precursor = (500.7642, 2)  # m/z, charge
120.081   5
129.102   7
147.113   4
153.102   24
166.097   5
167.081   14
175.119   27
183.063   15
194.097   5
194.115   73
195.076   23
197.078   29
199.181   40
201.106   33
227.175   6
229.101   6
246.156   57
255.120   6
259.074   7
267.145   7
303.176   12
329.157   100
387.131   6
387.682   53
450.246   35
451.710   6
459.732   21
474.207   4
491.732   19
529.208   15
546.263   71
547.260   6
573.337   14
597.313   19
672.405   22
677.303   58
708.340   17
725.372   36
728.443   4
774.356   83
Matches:
  LLPMGQDAR (confidence 0.98)
Modifications: none
Elemental formula: C42H73N13O13S
Calculated mass: 999.5172 Da
Precursor mass error: -3.3 ppm
Bonds covered: 5 of 8
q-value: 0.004
Source protein: Magnesium-transporting ATPase, P-type 1 (mgtA1, Q180M4)
Precursor neutral mass: 999.514 Da
Ions assigned: 175.119 -> y1, 199.181 -> a2, 227.175 -> b2, 246.156 -> y2, 387.682 -> y7²⁺, 529.208 -> int(PMGQD), 546.263 -> y5, 677.303 -> y6, 774.356 -> y7

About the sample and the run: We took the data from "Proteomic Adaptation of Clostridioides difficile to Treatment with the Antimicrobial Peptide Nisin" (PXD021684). Source species: Clostridioides difficile 630. Sonication lysis, membrane enrichment by ultracentrifugation with high-salt/carbonate washes, cytosolic supernatant; SDS-PAGE, lanes cut into slices, in-gel trypsin digestion; nanoLC C18 80 min gradient; cytosol on LTQ Orbitrap XL top5, membrane on Q Exactive top10. Sample details: strain: 630Δerm; genotype: wild type; material: cells; medium: brain heart infusion; treatment: none (control, before nisin); time: 0 min; extract: membrane fraction; method: Q Exactive, top10 DDA. Protein cleavage by trypsin. Note that fragmentation was by HCD.